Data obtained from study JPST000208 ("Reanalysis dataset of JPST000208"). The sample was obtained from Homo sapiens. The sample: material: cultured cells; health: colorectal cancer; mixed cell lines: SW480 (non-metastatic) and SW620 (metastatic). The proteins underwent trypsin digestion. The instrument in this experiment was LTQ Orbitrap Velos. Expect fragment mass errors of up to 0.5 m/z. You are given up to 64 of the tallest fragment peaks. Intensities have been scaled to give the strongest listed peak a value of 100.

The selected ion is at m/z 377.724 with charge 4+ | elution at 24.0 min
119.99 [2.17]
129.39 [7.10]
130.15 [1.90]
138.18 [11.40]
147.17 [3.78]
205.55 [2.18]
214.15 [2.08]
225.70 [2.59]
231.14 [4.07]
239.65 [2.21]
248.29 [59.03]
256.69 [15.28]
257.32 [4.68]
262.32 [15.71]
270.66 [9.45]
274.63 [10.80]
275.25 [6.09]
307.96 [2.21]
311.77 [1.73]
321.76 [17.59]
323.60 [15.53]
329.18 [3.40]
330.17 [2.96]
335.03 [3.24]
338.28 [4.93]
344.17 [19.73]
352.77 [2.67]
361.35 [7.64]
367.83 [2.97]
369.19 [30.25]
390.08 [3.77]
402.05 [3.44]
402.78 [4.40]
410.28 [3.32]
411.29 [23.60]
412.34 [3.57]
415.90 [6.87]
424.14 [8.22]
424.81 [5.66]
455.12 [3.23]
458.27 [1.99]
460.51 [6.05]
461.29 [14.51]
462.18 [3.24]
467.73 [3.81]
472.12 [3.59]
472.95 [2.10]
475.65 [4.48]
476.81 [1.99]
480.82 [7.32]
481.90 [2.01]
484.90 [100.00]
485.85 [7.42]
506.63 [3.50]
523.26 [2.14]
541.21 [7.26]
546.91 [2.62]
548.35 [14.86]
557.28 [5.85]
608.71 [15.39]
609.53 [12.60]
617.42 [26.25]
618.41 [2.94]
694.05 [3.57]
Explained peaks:
147.17: y1
275.25: y2
138.18: y2^2
461.29: y4
548.35: y5
411.29: y7^2
484.90: y8^2
323.60: y8^3
270.66: b5^2
424.14: b7^2
274.63: y7^3 or y5^2
344.17: b6^2 or b9-H2O^3
617.42: b11^2 or y11-H2O^2
462.18: y4 M+1
Hits: {"KKAVIFC[Carbamidomethyl]LSADKK": "99%"}
Mods: carbamidomethylation on C7 | Cleavages seen: 7 of 12 | Protein's organism: Homo sapiens